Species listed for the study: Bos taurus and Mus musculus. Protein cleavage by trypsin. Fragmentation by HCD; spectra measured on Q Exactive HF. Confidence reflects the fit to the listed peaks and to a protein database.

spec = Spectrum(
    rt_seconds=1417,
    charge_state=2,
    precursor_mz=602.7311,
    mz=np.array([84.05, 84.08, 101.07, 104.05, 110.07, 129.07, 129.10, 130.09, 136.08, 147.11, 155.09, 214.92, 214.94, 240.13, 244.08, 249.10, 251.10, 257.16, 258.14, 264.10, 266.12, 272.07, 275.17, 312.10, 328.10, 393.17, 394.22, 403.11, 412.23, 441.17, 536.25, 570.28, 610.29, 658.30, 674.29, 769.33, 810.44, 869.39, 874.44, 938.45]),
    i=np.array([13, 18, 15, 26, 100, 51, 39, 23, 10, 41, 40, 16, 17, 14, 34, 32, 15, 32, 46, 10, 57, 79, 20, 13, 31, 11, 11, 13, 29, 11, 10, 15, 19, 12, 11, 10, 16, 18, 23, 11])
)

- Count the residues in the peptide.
  Number of residues: 9.

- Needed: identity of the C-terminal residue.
  K, that is, lysine.

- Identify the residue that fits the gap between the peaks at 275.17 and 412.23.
  The distance between the peaks is 137.06, which fits the residue mass of histidine (H), 137.06.

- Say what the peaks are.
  {"y1 +K": 147.11, "y2 +Q": 275.17, "y3 +H": 412.23, "y5 +DM": 658.30, "b2 +(pyro)-QC(cam)": 272.07, "y1-H2O": 129.10, "y1-NH3": 130.09, "y2-H2O": 257.16, "y2-NH3": 258.14, "y3-H2O": 394.22, "y6-NH3": 769.33, "y7-CH4SO": 869.39, "a1": 84.05, "a2": 244.08, "internal HQ": 266.12, "imm(K-NH3)": 84.08, "imm(Q)": 101.07, "imm(M)": 104.05, "imm(H)": 110.07}

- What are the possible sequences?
  1) (pyro)-QC(cam)M(ox)QDMHQK: highly likely
2) (pyro)-QC(cam)MQDM(ox)HQK: less likely

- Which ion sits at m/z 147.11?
  Ion: y1. m/z: 147.11. Corresponds to the last residue (K), charge 1+.

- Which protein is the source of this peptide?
  Phosducin (PDC, P19632, Bos taurus), residues 96 to 104 (not unique: other genes encoding it, 1).

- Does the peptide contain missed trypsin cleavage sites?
  Missed cleavages: none.